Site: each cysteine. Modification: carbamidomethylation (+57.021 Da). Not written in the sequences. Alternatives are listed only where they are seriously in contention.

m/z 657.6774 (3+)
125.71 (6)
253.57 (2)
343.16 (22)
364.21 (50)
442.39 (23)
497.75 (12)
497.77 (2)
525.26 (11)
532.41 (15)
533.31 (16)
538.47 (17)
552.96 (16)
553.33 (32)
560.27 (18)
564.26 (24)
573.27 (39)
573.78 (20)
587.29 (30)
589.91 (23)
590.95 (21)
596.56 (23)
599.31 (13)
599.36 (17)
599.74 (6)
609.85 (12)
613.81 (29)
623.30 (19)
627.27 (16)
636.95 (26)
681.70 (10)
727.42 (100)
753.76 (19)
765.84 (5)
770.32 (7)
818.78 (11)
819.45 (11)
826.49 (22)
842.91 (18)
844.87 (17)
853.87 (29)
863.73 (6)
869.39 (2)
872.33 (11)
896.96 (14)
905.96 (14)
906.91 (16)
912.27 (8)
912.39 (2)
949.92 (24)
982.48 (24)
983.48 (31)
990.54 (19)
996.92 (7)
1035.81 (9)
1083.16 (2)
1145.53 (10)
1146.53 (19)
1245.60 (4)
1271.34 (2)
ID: AATGCHATVIYVPPPFAAK, 0.90
Molecular formula: C91H139N23O24S
Calculated monoisotopic mass: 1970.0084 Da
Bond coverage: 6 of 18
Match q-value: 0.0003
From protein: Succinate--CoA ligase [ADP-forming] subunit alpha, mitochondrial (CHLRE_03g193850v5, A8IWJ8)
Residues: 95-113
Organism: Chlamydomonas reinhardtii
Order not fixed by the main ion series: A1-T8, P15-K19
Fragment assignments: 727.42 (y7), 364.21 (y7 2+), 573.27 (b11 2+), 613.81 (b12-H2O 2+), 564.26 (b11-H2O 2+), 982.48 (b10), 826.49 (y8), 533.31 (y5), 905.96 (y17-H2O 2+), 1145.53 (b11), 770.32 (b8), 869.39 (b9)

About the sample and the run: Proteins were proteolysed with trypsin. Run on Q Exactive.